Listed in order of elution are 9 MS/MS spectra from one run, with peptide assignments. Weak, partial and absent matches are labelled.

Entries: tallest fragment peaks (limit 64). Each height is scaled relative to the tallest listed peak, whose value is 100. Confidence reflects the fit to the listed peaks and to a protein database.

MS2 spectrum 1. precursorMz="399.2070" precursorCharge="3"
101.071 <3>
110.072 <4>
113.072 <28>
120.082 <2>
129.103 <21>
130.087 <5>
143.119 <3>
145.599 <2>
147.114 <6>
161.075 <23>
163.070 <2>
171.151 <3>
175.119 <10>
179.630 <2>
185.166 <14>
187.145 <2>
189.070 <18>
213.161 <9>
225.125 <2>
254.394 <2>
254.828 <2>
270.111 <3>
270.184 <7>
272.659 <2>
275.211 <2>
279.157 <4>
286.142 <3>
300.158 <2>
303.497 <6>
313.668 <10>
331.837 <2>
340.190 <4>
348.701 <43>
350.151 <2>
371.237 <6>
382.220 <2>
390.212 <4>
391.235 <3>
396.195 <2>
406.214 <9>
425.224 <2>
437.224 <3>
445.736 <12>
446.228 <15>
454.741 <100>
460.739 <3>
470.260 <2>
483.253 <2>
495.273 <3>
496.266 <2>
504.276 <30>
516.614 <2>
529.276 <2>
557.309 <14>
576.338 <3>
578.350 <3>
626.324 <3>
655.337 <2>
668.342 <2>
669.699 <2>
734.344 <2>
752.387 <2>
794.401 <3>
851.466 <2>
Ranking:
1. GMVPDHVRER (fairly confident, 90%)
Modifications: none; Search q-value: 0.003; Source protein: Phosphopantetheine adenylyltransferase (coaD, A0A4P6HKE6); Residues the ladder does not order: G1-M2, H6-E9
Assigned peaks:
101.071 <3> none
110.072 <4> H immonium
113.072 <28> none
120.082 <2> none
129.103 <21> none
130.087 <5> none
143.119 <3> none
145.599 <2> none
147.114 <6> none
161.075 <23> a2
163.070 <2> none
171.151 <3> none
175.119 <10> y1
179.630 <2> none
185.166 <14> none
187.145 <2> none
189.070 <18> b2
213.161 <9> none
225.125 <2> none
254.394 <2> none
254.828 <2> none
270.111 <3> none
270.184 <7> none
272.659 <2> none
275.211 <2> none
279.157 <4> none
286.142 <3> none
300.158 <2> none
303.497 <6> y7^3
313.668 <10> none
331.837 <2> none
340.190 <4> y5-NH3^2
348.701 <43> y5^2
350.151 <2> none
371.237 <6> none
382.220 <2> none
390.212 <4> none
391.235 <3> none
396.195 <2> none
406.214 <9> y6^2
425.224 <2> none
437.224 <3> none
445.736 <12> y7-H2O^2
446.228 <15> y7-NH3^2
454.741 <100> y7^2
460.739 <3> none
470.260 <2> none
483.253 <2> none
495.273 <3> y8-H2O^2
496.266 <2> none
504.276 <30> y8^2
516.614 <2> none
529.276 <2> none
557.309 <14> none
576.338 <3> none
578.350 <3> none
626.324 <3> none
655.337 <2> none
668.342 <2> none
669.699 <2> none
734.344 <2> none
752.387 <2> none
794.401 <3> y6-NH3
851.466 <2> none

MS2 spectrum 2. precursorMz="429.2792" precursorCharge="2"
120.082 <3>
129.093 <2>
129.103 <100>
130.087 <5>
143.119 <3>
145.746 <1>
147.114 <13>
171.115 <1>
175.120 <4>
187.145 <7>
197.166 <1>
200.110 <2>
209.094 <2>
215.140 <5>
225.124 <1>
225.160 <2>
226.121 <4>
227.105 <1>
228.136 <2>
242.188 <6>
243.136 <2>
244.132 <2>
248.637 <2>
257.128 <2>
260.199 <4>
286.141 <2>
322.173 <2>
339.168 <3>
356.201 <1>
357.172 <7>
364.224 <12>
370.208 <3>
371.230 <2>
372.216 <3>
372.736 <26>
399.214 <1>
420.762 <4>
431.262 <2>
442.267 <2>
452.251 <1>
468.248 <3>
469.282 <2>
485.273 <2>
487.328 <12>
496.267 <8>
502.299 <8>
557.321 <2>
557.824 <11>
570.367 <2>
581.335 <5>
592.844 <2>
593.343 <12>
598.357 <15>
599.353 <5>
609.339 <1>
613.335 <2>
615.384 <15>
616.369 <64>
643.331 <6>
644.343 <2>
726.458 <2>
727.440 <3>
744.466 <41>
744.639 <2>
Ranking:
1. IKELNLK (tentative, 60%)
Assigned peaks:
120.082 <3> none
129.093 <2> none
129.103 <100> y1-H2O
130.087 <5> y1-NH3
143.119 <3> none
145.746 <1> none
147.114 <13> y1
171.115 <1> none
175.120 <4> none
187.145 <7> none
197.166 <1> none
200.110 <2> none
209.094 <2> none
215.140 <5> internal EL-CO
225.124 <1> internal EL-H2O
225.160 <2> b2-NH3
226.121 <4> none
227.105 <1> none
228.136 <2> internal LN
242.188 <6> b2
243.136 <2> internal EL
244.132 <2> none
248.637 <2> none
257.128 <2> none
260.199 <4> y2
286.141 <2> none
322.173 <2> none
339.168 <3> none
356.201 <1> none
357.172 <7> none
364.224 <12> y6-NH3^2
370.208 <3> none
371.230 <2> b3
372.216 <3> none
372.736 <26> y6^2
399.214 <1> none
420.762 <4> parent-NH3^2
431.262 <2> none
442.267 <2> none
452.251 <1> none
468.248 <3> none
469.282 <2> none
485.273 <2> internal KELN
487.328 <12> y4
496.267 <8> none
502.299 <8> none
557.321 <2> none
557.824 <11> none
570.367 <2> a5
581.335 <5> b5-NH3
592.844 <2> none
593.343 <12> none
598.357 <15> b5
599.353 <5> none
609.339 <1> none
613.335 <2> none
615.384 <15> none
616.369 <64> y5
643.331 <6> none
644.343 <2> none
726.458 <2> y6-H2O
727.440 <3> y6-NH3
744.466 <41> y6
744.639 <2> none

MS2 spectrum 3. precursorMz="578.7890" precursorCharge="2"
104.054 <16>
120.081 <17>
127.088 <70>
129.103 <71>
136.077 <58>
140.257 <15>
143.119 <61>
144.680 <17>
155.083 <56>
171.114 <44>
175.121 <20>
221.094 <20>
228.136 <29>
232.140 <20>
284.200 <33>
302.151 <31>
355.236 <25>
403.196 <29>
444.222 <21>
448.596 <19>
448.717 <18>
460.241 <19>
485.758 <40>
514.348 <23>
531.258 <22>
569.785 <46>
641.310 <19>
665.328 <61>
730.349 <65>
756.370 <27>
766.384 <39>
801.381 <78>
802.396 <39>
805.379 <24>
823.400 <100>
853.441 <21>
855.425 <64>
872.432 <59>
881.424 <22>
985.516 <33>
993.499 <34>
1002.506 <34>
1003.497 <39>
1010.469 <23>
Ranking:
1. GPFVDDHLEK (leaning, 65%)
Assigned peaks:
104.054 <16> none
120.081 <17> F immonium
127.088 <70> a2
129.103 <71> y1-H2O
136.077 <58> none
140.257 <15> none
143.119 <61> none
144.680 <17> none
155.083 <56> b2
171.114 <44> none
175.121 <20> none
221.094 <20> none
228.136 <29> none
232.140 <20> none
284.200 <33> none
302.151 <31> b3
355.236 <25> none
403.196 <29> none
444.222 <21> none
448.596 <19> none
448.717 <18> none
460.241 <19> none
485.758 <40> none
514.348 <23> none
531.258 <22> none
569.785 <46> parent-H2O^2
641.310 <19> none
665.328 <61> none
730.349 <65> none
756.370 <27> y6
766.384 <39> none
801.381 <78> none
802.396 <39> none
805.379 <24> none
823.400 <100> none
853.441 <21> none
855.425 <64> y7
872.432 <59> none
881.424 <22> b8
985.516 <33> none
993.499 <34> none
1002.506 <34> y8
1003.497 <39> none
1010.469 <23> b9

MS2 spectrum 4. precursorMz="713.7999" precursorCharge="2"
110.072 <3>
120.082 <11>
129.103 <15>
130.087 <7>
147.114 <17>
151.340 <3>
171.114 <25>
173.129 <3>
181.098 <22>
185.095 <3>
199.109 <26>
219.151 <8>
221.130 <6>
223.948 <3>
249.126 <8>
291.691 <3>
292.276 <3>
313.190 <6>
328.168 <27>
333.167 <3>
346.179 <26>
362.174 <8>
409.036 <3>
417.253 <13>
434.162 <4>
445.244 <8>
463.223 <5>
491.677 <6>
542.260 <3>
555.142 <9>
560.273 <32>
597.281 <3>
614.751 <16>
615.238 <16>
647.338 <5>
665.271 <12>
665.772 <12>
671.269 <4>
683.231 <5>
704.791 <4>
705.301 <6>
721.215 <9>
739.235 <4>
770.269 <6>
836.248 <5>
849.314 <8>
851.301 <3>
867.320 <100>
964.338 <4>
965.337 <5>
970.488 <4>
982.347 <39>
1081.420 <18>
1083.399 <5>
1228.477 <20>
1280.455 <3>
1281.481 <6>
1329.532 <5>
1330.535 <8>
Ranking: unknown

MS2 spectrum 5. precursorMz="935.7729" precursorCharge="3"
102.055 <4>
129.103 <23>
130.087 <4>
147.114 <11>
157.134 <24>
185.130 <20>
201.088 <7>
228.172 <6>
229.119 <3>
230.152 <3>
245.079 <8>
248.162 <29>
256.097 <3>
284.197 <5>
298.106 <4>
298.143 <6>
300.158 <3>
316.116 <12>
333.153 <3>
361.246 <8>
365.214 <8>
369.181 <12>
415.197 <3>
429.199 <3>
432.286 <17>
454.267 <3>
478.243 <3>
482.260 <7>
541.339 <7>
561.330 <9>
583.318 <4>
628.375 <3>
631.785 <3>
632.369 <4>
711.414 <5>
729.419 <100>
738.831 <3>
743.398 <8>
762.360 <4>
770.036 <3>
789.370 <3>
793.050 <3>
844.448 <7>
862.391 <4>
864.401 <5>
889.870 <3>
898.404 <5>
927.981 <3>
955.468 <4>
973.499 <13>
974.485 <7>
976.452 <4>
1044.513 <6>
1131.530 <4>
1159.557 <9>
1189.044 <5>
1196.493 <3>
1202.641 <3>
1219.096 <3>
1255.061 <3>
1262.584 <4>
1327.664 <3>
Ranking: no peptide assigned

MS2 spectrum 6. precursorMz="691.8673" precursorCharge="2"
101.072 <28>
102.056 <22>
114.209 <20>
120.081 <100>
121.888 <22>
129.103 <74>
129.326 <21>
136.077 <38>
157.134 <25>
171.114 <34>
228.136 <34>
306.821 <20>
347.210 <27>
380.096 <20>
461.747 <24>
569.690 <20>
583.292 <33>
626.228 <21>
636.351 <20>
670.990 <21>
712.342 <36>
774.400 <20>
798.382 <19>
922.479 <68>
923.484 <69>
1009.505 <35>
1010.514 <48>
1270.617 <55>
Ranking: not identified

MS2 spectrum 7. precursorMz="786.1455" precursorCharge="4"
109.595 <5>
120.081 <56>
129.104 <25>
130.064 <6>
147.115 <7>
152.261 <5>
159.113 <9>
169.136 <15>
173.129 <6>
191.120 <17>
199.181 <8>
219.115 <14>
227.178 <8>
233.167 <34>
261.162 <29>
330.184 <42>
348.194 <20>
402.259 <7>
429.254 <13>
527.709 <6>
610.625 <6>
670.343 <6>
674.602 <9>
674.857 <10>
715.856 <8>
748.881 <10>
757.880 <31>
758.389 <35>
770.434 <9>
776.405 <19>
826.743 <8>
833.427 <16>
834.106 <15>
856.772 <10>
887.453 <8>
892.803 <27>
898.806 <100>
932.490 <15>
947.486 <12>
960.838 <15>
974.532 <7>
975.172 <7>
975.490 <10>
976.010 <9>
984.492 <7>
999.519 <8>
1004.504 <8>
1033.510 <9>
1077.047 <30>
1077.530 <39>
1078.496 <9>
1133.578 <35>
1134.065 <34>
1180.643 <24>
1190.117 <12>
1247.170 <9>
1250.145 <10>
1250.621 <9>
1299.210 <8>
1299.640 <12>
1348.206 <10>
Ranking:
1. FAGDGAMLLLSDSTNAEREGFALTEREIK (fairly confident, 90%)
Modifications: none; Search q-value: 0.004; Source protein: Ribonuclease J (rnj, A0A4P6HYH5); Residues the ladder does not order: F1-A2, G3-G5, A6-L8, T14-I28
Assigned peaks:
109.595 <5> none
120.081 <56> F immonium
129.104 <25> y1-H2O
130.064 <6> none
147.115 <7> y1
152.261 <5> none
159.113 <9> none
169.136 <15> none
173.129 <6> none
191.120 <17> a2
199.181 <8> none
219.115 <14> b2
227.178 <8> none
233.167 <34> none
261.162 <29> none
330.184 <42> none
348.194 <20> none
402.259 <7> none
429.254 <13> internal AMLL
527.709 <6> none
610.625 <6> none
670.343 <6> none
674.602 <9> none
674.857 <10> none
715.856 <8> none
748.881 <10> none
757.880 <31> none
758.389 <35> none
770.434 <9> none
776.405 <19> none
826.743 <8> none
833.427 <16> none
834.106 <15> none
856.772 <10> none
887.453 <8> none
892.803 <27> none
898.806 <100> y24^3
932.490 <15> y16^2
947.486 <12> none
960.838 <15> none
974.532 <7> none
975.172 <7> y27^3
975.490 <10> none
976.010 <9> y17^2
984.492 <7> none
999.519 <8> none
1004.504 <8> none
1033.510 <9> y18^2
1077.047 <30> y19^2
1077.530 <39> none
1078.496 <9> none
1133.578 <35> y20^2
1134.065 <34> none
1180.643 <24> none
1190.117 <12> y21^2
1247.170 <9> none
1250.145 <10> none
1250.621 <9> none
1299.210 <8> none
1299.640 <12> none
1348.206 <10> none

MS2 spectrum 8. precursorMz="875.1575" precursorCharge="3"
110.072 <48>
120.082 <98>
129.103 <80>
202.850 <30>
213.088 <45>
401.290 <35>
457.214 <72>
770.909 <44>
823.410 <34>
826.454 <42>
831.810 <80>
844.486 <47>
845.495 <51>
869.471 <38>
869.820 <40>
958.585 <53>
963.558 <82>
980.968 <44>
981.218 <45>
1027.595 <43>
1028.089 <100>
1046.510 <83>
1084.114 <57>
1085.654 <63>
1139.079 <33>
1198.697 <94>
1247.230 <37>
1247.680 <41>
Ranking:
1. MPDLIEFAEKHNLKIASVADLIR (tentative, 60%)
Assigned peaks:
110.072 <48> H immonium
120.082 <98> F immonium
129.103 <80> none
202.850 <30> none
213.088 <45> none
401.290 <35> y3
457.214 <72> b4
770.909 <44> none
823.410 <34> none
826.454 <42> none
831.810 <80> none
844.486 <47> y8
845.495 <51> y15-NH3^2
869.471 <38> parent-NH3^3
869.820 <40> none
958.585 <53> none
963.558 <82> none
980.968 <44> none
981.218 <45> none
1027.595 <43> none
1028.089 <100> none
1046.510 <83> none
1084.114 <57> y19^2
1085.654 <63> y10
1139.079 <33> none
1198.697 <94> none
1247.230 <37> none
1247.680 <41> none

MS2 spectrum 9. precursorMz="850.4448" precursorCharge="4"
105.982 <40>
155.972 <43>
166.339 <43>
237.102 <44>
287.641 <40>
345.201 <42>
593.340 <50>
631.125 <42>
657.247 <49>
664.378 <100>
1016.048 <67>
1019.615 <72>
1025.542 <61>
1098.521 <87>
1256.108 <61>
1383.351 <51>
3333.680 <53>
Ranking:
1. SEWQHGRESLVLIAEDESEIAEILAAYLAR (tentative, 60%)
Assigned peaks:
105.982 <40> none
155.972 <43> none
166.339 <43> none
237.102 <44> none
287.641 <40> none
345.201 <42> none
593.340 <50> y5
631.125 <42> none
657.247 <49> none
664.378 <100> y6
1016.048 <67> none
1019.615 <72> none
1025.542 <61> none
1098.521 <87> b19^2
1256.108 <61> none
1383.351 <51> none
3333.680 <53> none

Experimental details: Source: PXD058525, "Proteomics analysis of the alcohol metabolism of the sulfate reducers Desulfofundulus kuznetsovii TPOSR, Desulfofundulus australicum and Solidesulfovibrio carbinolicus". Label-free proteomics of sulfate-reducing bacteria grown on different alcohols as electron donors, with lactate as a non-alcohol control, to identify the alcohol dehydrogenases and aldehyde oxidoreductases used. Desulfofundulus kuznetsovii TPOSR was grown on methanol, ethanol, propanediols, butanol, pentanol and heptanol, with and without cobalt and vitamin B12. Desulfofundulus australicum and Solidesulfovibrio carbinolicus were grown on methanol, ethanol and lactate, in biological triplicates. Experimental condition: material: cells; genotype: wild type; treatment: electron donor: ethanol; dose: 20 mM; medium: sulfate basal medium with cobalt and vitamin B12; time: mid-exponential phase. The proteins had been digested by trypsin. Precursors were fragmented using HCD; instrument: Orbitrap Exploris 480.